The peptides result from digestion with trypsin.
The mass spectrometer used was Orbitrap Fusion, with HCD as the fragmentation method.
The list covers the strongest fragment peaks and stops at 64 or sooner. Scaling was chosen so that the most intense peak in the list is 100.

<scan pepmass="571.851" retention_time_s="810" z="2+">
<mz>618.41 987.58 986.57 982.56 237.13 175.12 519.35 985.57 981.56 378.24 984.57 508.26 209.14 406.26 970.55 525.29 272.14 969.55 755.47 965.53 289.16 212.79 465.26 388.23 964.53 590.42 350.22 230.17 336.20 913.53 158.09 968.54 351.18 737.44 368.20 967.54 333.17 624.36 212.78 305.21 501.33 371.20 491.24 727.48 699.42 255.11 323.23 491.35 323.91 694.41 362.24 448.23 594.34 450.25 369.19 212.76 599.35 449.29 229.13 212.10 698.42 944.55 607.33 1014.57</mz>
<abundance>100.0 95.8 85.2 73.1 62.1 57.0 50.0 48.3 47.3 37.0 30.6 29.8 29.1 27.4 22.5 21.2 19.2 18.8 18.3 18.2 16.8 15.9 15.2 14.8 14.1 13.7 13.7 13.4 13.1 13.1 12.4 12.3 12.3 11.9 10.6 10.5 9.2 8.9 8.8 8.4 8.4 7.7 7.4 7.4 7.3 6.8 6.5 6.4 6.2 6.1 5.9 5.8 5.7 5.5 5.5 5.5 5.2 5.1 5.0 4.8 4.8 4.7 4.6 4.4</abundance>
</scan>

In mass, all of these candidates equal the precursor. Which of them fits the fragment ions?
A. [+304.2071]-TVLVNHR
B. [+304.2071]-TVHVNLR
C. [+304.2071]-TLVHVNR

Option C.

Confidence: 99%
Annotation:
158.09,y1-NH3
175.12,y1
272.14,y2-NH3
289.16,y2
305.21,whole tag
336.20,VHV internal
350.22,LVH internal
351.18,HVN internal
371.20,y3-NH3
378.24,b4^2
388.23,y3
406.26,b1
449.29,LVHV internal
450.25,VHVN internal
491.35,a2
501.33,b2-H2O
508.26,y4-NH3
519.35,b2
525.29,y4
590.42,a3
607.33,y5-NH3
618.41,b3
624.36,y5
727.48,a4
737.44,y6
755.47,b4